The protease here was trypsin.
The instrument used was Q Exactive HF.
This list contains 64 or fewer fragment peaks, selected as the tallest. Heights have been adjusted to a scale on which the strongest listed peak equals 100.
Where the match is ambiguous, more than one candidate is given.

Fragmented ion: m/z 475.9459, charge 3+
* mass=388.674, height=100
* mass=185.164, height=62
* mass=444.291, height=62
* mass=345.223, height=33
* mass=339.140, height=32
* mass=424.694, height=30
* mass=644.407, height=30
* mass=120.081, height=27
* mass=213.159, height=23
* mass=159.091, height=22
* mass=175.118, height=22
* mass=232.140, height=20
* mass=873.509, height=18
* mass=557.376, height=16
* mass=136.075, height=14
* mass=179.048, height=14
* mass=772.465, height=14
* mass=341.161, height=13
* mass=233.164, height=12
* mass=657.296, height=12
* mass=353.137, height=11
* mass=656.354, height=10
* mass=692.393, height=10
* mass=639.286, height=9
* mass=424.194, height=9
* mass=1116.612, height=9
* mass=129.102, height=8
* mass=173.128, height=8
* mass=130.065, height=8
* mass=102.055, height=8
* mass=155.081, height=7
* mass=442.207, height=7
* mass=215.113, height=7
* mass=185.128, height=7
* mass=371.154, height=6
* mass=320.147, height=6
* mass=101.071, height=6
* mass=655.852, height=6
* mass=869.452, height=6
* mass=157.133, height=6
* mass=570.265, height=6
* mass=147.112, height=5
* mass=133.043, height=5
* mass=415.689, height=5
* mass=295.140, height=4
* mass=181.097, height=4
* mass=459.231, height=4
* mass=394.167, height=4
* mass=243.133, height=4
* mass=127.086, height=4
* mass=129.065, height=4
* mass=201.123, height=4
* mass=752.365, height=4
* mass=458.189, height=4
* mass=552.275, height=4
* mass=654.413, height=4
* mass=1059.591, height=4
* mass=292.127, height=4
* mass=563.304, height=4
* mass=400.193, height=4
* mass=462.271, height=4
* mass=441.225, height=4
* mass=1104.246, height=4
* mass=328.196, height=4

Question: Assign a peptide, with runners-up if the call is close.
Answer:
#1 IVPGWTQSIVIGR: confident

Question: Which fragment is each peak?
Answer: 101.071 = Q immonium | 127.086 = internal-PG-CO | 155.081 = internal-PG | 159.091 = W immonium | 173.128 = internal-SI-CO | 175.118 = y1 | 185.164 = a2 | 201.123 = internal-SI | 213.159 = b2 | 215.113 = y2-NH3 | 232.140 = y2 | 328.196 = y3-NH3 | 341.161 = internal-PGW | 345.223 = y3 | 442.207 = internal-PGWT | 444.291 = y4 | 557.376 = y5 | 570.265 = internal-PGWTQ | 644.407 = y6 | 657.296 = internal-PGWTQS | 772.465 = y7 | 869.452 = b8 | 873.509 = y8 | 1059.591 = y9 | 1116.612 = y10

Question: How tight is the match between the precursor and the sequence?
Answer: Theoretical m/z 475.9453; mass error +1.3 ppm.